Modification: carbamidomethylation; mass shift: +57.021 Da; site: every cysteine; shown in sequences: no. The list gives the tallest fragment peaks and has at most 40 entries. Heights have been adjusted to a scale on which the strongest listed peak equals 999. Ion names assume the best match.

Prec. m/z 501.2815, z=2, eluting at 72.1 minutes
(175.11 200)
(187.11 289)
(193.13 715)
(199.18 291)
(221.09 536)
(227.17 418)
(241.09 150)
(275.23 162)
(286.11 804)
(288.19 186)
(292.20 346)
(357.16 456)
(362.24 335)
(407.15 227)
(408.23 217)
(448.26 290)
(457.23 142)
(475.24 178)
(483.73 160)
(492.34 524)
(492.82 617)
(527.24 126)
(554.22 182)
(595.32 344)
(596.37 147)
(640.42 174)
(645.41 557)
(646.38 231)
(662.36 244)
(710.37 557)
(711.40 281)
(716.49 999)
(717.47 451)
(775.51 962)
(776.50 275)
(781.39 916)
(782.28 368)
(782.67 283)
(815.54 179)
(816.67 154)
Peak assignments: [(716.49, "y8"), (286.11, "b3"), (645.41, "y7"), (492.34, "prec-H2O 2+"), (357.16, "b4"), (717.47, "y8 13C"), (362.24, "y4"), (187.11, "b2"), (646.38, "y7 13C"), (815.54, "y9"), (475.24, "y5"), (640.42, "b7"), (275.23, "y3"), (527.24, "b6")]
Ranked matches:
- DAVAGLLSAGK: 99%
PTMs: none
Monoisotopic mass: 1000.5553 Da
Precursor error: -6.8 ppm
Protein: Uncharacterized protein (AB1Y20_014633, A0AB34IDW0)
Residues: 453-463
Observed mass: 1000.548 Da

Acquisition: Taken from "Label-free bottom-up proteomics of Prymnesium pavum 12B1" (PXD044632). The analysed material came from Prymnesium parvum. Experimental condition: strain: 12B1; material: lyophilized cell pellet; extract: tryptic peptides (urea/SDS lysate). Enzyme used for proteolysis: trypsin. Instrument and fragmentation method: Orbitrap Fusion, CID. Fragment masses are of low resolution, good to about 0.5 m/z.